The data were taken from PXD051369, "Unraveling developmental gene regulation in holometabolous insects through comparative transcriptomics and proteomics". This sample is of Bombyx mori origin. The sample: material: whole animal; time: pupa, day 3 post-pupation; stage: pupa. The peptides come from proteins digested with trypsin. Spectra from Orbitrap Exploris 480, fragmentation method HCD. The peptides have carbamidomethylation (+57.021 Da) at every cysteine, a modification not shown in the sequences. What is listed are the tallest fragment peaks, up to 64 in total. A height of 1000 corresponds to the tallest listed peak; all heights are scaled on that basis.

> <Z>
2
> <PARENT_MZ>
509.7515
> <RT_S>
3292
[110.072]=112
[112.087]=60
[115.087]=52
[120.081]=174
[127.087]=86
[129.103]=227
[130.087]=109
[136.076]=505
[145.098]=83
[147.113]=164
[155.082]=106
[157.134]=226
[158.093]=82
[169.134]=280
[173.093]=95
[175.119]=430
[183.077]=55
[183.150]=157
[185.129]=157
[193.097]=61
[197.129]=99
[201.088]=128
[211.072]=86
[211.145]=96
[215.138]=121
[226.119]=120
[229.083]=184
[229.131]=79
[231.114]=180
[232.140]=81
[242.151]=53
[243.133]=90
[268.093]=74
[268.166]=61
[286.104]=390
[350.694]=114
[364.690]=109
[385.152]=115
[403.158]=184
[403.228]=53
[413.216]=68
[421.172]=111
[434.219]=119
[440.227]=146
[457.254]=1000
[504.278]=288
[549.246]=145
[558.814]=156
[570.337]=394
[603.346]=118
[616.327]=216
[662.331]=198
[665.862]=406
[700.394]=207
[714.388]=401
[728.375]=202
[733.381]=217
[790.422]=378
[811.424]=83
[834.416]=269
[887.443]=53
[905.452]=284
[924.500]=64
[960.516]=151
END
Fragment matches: 175.119 -> y1 | 232.140 -> y2 | 457.254 -> y4 | 229.131 -> y4^2 | 570.337 -> y5 | 790.422 -> y7 | 905.452 -> y8 | 229.083 -> b2 | 286.104 -> b3 | 158.093 -> y1-NH3 | 440.227 -> y4-NH3 | 887.443 -> y8-H2O | 211.072 -> b2-H2O | 268.093 -> b3-H2O | 201.088 -> a2 | 112.087 -> imm R-NH3 | 136.076 -> imm Y
Leading candidate: [Acetyl]-ADGYLPQGR
Conf.: 80%
Alternative assignments: something else - 20%